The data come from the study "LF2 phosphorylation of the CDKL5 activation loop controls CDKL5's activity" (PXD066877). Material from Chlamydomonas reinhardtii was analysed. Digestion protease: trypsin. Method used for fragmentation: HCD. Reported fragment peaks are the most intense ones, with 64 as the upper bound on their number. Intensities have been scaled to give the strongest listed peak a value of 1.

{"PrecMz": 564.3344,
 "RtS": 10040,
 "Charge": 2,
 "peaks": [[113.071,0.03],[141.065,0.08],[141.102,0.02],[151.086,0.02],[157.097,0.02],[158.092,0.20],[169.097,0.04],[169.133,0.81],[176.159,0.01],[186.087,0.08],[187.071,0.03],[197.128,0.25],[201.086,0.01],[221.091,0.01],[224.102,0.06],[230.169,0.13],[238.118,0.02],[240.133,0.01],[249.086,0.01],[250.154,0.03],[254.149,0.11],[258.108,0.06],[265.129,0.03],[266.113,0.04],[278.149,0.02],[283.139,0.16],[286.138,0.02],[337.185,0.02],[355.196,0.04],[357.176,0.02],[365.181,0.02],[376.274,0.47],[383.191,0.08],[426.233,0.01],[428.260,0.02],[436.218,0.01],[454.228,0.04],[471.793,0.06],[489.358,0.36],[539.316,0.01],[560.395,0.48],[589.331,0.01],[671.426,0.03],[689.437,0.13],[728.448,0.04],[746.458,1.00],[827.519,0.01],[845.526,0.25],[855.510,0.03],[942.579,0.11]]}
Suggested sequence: NAPVGEALK(+229.16)
Estimated probability: 99%
PTMs: a TMT 6/10/11-plex tag on K9; Theoretical neutral mass: 1126.6549 Da; Matched intensity: 92%; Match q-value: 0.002; Observed mass: 1126.654 Da
What each peak is:
376.274: y1
489.358: y2
560.395: y3
689.437: y4
746.458: y5
845.526: y6
942.579: y7
471.793: y7(2+)
186.087: b2
283.139: b3
671.426: y4-H2O
728.448: y5-H2O
827.519: y6-H2O
265.129: b3-H2O
266.113: b3-NH3
365.181: b4-NH3
158.092: a2
141.102: internal AP-CO
157.097: internal VG
169.097: internal AP
169.133: internal PV-CO
187.071: internal GE
197.128: internal PV
201.086: internal EA
254.149: internal PVG
258.108: internal GEA
286.138: internal VGE
357.176: internal VGEA
383.191: internal PVGE
454.228: internal PVGEA
230.169: tag ion